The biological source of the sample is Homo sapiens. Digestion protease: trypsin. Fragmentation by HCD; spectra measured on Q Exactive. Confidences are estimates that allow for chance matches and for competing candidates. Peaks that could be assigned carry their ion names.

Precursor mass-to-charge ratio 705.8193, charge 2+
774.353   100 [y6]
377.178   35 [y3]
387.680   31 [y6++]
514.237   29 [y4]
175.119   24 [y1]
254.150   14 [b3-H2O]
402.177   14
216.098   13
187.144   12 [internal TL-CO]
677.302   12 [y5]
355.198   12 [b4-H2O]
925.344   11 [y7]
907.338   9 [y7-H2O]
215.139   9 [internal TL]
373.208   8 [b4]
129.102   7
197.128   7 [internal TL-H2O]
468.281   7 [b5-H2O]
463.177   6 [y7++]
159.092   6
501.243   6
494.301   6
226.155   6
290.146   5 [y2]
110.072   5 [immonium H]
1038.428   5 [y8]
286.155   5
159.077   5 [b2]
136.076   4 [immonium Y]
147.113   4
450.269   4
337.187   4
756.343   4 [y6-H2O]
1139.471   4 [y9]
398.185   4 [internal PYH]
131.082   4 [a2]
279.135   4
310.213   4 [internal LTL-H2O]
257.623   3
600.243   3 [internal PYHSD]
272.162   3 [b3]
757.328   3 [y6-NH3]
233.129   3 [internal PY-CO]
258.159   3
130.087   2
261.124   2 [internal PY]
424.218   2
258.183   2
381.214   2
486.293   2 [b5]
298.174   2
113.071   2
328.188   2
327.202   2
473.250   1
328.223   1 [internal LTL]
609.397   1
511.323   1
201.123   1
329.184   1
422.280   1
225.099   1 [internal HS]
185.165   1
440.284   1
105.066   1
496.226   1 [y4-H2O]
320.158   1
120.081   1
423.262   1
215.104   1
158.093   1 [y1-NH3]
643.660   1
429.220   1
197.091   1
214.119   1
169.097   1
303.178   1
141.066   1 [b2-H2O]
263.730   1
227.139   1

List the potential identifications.
GTLTLC(+47.98)PYHSDR, high, 90%